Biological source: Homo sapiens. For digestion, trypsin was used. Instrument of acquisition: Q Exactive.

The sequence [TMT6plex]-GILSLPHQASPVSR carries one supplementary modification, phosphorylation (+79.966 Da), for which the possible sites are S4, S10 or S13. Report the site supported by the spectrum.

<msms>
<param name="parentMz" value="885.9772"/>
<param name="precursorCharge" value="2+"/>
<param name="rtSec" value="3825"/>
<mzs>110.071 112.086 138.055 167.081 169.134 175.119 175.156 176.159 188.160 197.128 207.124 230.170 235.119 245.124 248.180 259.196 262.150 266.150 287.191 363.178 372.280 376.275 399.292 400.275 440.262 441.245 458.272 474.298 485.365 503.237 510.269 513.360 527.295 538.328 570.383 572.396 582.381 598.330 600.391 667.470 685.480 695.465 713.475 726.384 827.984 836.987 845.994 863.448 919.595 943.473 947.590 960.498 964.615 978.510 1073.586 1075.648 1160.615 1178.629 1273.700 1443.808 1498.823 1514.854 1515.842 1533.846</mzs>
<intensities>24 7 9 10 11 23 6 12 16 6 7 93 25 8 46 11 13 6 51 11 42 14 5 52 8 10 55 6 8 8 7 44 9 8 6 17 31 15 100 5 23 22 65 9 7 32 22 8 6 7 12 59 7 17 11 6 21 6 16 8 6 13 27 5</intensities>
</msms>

It sits on S10: [TMT6plex]-GILSLPHQAS[Phospho]PVSR. The fragment evidence, y2 at 262.150 and y4 at 458.272, agrees with S10 but not with S13. The site that agrees with b4 at 600.391, b5 at 713.475 and b7 at 947.590 is S10 and not S4.

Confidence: 99%
Peaks accounted for:
imm H	110.071
imm R-NH3	112.086
internal PV-CO	169.134
y1	175.119
internal PV	197.128
internal PH-CO	207.124
intact tag	230.170
internal PH	235.119
y2-NH3	245.124
a1	259.196
y2	262.150
b1	287.191
internal PHQ	363.178
a2	372.280
b2	400.275
y4-H2O	440.262
y4-NH3	441.245
y4	458.272
b7^2	474.298
a3	485.365
b3	513.360
y5-H3PO4	527.295
b8^2	538.328
a4	572.396
b4-H2O	582.381
y6-H3PO4	598.330
b4	600.391
a5	685.480
b5-H2O	695.465
b5	713.475
y7-H3PO4	726.384
precursor-H3PO4^2	836.987
y8-H3PO4	863.448
a7	919.595
b7	947.590
y9-H3PO4	960.498
y10-H3PO4	1073.586
b8	1075.648
y11-H3PO4	1160.615
y12-H3PO4	1273.700